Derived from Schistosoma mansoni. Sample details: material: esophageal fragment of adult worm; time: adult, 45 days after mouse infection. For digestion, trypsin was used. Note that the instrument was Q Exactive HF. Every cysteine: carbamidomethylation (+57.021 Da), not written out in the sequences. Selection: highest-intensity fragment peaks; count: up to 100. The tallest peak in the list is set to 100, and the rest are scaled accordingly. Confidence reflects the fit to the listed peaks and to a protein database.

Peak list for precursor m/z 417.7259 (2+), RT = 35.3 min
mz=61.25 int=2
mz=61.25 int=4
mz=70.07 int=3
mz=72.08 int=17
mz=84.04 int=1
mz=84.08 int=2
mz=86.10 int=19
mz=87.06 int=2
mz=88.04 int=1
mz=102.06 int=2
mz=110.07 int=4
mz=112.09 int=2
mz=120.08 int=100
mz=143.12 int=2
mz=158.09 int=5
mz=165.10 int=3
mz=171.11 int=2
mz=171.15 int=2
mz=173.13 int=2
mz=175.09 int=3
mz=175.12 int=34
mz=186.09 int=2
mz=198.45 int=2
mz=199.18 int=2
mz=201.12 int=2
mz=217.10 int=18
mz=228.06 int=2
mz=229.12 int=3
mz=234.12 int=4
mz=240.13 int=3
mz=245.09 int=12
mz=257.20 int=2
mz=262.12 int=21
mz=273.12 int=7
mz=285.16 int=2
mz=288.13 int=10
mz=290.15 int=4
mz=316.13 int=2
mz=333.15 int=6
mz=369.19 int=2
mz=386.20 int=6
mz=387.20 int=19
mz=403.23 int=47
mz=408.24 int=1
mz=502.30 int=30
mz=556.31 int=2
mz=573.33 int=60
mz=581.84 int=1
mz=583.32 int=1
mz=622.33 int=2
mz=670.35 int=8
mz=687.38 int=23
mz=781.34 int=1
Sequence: FNAVLDR - very high
Modified residues: none; Chemical formula: C37H59N11O11; Monoisotopic mass: 833.4396 Da; Share of listed intensity explained: 82%; Bonds covered: 6 of 6; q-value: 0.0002; Precursor neutral mass: 833.437 Da
Fragment annotation: {"y(1)": 175.12, "y(2)": 290.15, "y(3)": 403.23, "y(4)": 502.30, "y(5)": 573.33, "y(6)": 687.38, "b(2)": 262.12, "b(3)": 333.15, "y(1)-NH3": 158.09, "y(2)-NH3": 273.12, "y(3)-NH3": 386.20, "y(5)-NH3": 556.31, "y(6)-NH3": 670.35, "b(2)-NH3": 245.09, "b(3)-NH3": 316.13, "a(2)": 234.12, "internal AV-CO": 143.12, "internal AV": 171.11, "internal NA": 186.09, "internal LD-CO": 201.12, "internal LD": 229.12, "internal NAV": 285.16, "imm V": 72.08, "imm L/I": 86.10, "imm N": 87.06, "imm D": 88.04, "imm R-NH3": 112.09, "imm F": 120.08}